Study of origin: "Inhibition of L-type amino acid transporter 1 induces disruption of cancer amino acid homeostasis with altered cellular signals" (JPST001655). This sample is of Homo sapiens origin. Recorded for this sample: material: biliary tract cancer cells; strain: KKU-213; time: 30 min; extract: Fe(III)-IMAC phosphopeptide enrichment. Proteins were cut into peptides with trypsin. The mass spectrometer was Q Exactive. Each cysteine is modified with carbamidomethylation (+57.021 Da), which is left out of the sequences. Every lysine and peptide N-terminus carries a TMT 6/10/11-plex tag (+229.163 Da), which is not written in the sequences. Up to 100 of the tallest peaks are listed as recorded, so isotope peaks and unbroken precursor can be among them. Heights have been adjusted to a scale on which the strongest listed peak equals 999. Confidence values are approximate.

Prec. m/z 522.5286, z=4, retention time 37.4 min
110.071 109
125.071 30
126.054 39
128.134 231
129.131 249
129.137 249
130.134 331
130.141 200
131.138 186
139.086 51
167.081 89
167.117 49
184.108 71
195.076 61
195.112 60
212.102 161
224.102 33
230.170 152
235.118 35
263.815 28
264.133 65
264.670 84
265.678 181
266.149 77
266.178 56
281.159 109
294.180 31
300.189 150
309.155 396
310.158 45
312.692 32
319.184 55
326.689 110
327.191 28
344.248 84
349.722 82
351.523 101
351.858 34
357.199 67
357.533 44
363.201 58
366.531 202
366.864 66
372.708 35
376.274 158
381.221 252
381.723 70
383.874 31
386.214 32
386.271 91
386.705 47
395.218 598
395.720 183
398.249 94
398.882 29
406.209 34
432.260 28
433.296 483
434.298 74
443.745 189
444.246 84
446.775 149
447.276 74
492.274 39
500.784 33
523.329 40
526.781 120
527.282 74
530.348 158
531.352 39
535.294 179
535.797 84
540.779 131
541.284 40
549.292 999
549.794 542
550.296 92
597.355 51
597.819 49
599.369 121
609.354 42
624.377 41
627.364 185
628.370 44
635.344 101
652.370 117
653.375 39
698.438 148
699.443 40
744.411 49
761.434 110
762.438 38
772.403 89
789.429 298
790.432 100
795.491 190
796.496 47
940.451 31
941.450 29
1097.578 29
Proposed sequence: RHEHPPNPPVS(+79.97)PGK, very high, 99%
Modifications: phosphorylation on S11
Monoisotopic mass: 2086.0879 Da
Error: -1.2 ppm
Intensity explained: 79%
Bond coverage: 10 of 13
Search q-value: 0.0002
Measured neutral mass: 2086.085 Da
Order not shown by the fragments: H2-E3, P9-S11
Annotation:
m/z 376.274: y_1
m/z 433.296: y_2
m/z 530.348: y_3
m/z 265.678: y_3 2+
m/z 386.271: b_1
m/z 652.370: b_3
m/z 326.689: b_3 2+
m/z 789.429: b_4
m/z 395.218: b_4 2+
m/z 263.815: b_4 3+
m/z 443.745: b_5 2+
m/z 492.274: b_6 2+
m/z 1097.578: b_7
m/z 549.292: b_7 2+
m/z 366.531: b_7 3+
m/z 597.819: b_8 2+
m/z 398.882: b_8 3+
m/z 599.369: y_4-H3PO4
m/z 300.189: y_4-H3PO4 2+
m/z 698.438: y_5-H3PO4
m/z 349.722: y_5-H3PO4 2+
m/z 795.491: y_6-H3PO4
m/z 398.249: y_6-H3PO4 2+
m/z 446.775: y_7-H3PO4 2+
m/z 635.344: b_3-NH3
m/z 772.403: b_4-NH3
m/z 386.214: b_4-H2O 2+
m/z 386.705: b_4-NH3 2+
m/z 540.779: b_7-NH3 2+
m/z 624.377: a_3
m/z 761.434: a_4
m/z 167.117: internal PP-CO
m/z 184.108: internal PN-CO
m/z 195.112: internal PP
m/z 212.102: internal PN
m/z 235.118: internal HP
m/z 294.180: internal PPV
m/z 309.155: internal PPN
m/z 406.209: internal PPNP
m/z 110.071: H immonium
m/z 230.170: tag ion
m/z 128.134: reporter
m/z 129.131: reporter
m/z 129.137: reporter
m/z 130.134: reporter
m/z 130.141: reporter
m/z 131.138: reporter
m/z 266.178: y_3 2+ 13C
m/z 310.158: internal PPN 13C
m/z 327.191: b_3 2+ 13C
m/z 366.864: b_7 3+ 13C
m/z 395.720: b_4 2+ 13C
m/z 434.298: y_2 13C
m/z 444.246: b_5 2+ 13C
m/z 447.276: y_7-H3PO4 2+ 13C
m/z 531.352: y_3 13C
m/z 541.284: b_7-NH3 2+ 13C
m/z 549.794: b_7 2+ 13C
m/z 550.296: b_7 2+ 13C2
m/z 653.375: b_3 13C
m/z 699.443: y_5-H3PO4 13C
m/z 762.438: a_4 13C
m/z 790.432: b_4 13C
m/z 796.496: y_6-H3PO4 13C